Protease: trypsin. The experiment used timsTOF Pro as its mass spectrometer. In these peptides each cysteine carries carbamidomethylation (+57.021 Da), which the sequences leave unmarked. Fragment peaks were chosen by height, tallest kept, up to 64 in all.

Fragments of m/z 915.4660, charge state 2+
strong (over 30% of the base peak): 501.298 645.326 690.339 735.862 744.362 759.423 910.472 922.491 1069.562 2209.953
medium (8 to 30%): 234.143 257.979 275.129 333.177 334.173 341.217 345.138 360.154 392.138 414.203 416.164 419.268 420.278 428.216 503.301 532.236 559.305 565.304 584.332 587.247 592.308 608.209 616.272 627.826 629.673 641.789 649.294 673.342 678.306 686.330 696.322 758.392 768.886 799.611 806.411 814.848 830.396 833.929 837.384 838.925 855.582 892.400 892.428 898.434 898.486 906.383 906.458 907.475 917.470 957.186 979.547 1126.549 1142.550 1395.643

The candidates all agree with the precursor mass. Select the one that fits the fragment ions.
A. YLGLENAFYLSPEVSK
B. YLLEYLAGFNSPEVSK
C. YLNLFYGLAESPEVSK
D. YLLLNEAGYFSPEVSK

The answer is YLGLENAFYLSPEVSK, option A. Ion matches (b and y): 9 for A, 3 for B, 3 for C and 3 for D.

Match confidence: 99%
Identified fragments: y7 (759.423), y8 (922.491), y9 (1069.562), b7-NH3 (744.362), b6 (690.339), b3 (334.173), y5 (559.305), y2 (234.143), y14-NH3++ (768.886), y15++ (833.929), p-H2O++ (906.458), y11++ (627.826)